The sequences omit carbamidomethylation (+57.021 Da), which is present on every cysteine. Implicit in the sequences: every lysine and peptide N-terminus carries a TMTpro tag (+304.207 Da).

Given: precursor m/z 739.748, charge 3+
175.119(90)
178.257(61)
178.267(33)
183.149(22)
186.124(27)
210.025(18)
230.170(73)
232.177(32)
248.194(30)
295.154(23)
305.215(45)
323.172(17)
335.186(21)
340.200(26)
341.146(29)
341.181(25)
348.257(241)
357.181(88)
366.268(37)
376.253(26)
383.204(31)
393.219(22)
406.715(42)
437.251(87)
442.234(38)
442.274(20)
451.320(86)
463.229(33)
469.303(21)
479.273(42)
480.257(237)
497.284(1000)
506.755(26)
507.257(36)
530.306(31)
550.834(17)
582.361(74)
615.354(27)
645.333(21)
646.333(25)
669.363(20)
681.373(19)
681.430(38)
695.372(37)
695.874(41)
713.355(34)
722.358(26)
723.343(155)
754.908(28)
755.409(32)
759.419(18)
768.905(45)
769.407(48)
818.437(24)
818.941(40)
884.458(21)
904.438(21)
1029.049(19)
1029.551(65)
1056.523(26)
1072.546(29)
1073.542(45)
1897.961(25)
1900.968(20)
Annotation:
305.22: intact tag
348.26: a1
376.25: b1
451.32: y1
469.30: b3^2
550.83: b4^2
582.36: y2
615.35: b5^2
681.43: y3
695.37: b6^2
695.87: b6^2+i
768.91: b7^2
769.41: b7^2+i
818.44: b8^2
818.94: b8^2+i
ID: AKEYECFVMK (confidence 99%)
PTMs: only the fixed ones; Elemental formula: C82[13C]21H164N16[15N]6O26S2; Theoretical neutral mass: 2216.2155 Da; Explained intensity: 22%; Backbone bonds with an ion: 8 of 9; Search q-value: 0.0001; Taxon: Mus musculus; Order taken from the database: K2-E3

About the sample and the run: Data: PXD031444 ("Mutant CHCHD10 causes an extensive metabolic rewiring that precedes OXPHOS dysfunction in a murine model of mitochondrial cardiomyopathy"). Sample: Mus musculus. Conditions of this sample: material: heart. Proteolytic enzyme: trypsin. Acquired on Orbitrap Fusion Lumos with HCD.